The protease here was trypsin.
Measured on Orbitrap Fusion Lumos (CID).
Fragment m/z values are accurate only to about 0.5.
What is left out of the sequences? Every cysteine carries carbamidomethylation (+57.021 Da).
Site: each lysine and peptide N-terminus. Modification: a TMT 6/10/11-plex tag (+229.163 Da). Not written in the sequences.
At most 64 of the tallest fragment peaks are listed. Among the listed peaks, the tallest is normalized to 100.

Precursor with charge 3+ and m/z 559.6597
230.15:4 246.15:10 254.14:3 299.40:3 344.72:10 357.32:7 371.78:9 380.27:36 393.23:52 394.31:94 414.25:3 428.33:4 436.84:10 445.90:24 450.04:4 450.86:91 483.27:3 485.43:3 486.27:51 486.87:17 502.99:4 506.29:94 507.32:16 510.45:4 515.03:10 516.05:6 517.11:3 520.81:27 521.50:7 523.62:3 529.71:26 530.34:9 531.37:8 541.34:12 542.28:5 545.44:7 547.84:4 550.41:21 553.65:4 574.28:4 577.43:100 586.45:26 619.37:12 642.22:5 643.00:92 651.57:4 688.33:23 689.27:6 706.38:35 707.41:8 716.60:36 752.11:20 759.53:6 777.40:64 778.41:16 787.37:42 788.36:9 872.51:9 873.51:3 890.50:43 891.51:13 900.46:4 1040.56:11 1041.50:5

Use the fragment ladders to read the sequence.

Precursor at m/z 559.6597 and 3+, hence neutral mass 1675.957 Da.

y series (read from the C-terminus; start 19.018, water plus a proton):
y2 246.15: +227.13 = maybe A + R, or L/I + N, or Q + V; order not shown
y3 393.23: +147.08 = F
y4 506.29: +113.06 = L/I
y5 619.37: +113.08 = L/I
y6 706.38: +87.01 = S
y7 777.40: +71.02 = A
y8 890.50: +113.10 = L/I
Last y ion to whole peptide (MH+): 786.46 = an unresolved gap

Series: b; read from: N-terminus; start: a proton (1.007):
b2 414.25: +413.24 = maybe A + L/I, or P + S, after taking off the terminal +229.16; order not shown
b3 574.28: +160.03 = C(+57.02)
b4 688.33: +114.05 = N
b5 787.37: +99.04 = V
b6 900.46: +113.09 = L/I

The steps fix [413.24]CNVLASLLF[227.13], where a mass stands for residues that they leave open. Mass does not tell L from I, so L stands for either.

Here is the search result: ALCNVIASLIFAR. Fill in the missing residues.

(tmt)-AL weighs 413.284, for the gap of 413.24.
AR weighs 227.138, for the gap of 227.13.
Peptide mass: 1675.965 Da (calculated).

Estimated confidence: near certain
Interpreted peaks: 246.15 (y2), 344.72 (y6-H2O^2+ or b4^2+), 393.23 (y3), 394.31 (b5^2+), 414.25 (b2), 436.84 (y8-H2O^2+), 445.90 (y8^2+), 450.86 (b6^2+), 486.27 (b7^2+), 506.29 (y4), 507.32 (y4 iso1), 520.81 (b8-H2O^2+), 529.71 (b8^2+), 574.28 (b3), 577.43 (b9-H2O^2+), 586.45 (b9^2+), 619.37 (y5), 643.00 (b10^2+), 688.33 (b4), 689.27 (b4 iso1), 706.38 (y6), 716.60 (b11^2+), 752.11 (b12^2+), 777.40 (y7), 778.41 (y7 iso1), 787.37 (b5), 788.36 (b5 iso1), 872.51 (y8-H2O or a6), 890.50 (y8), 891.51 (y8 iso1), 900.46 (b6), 1040.56 (b8-H2O)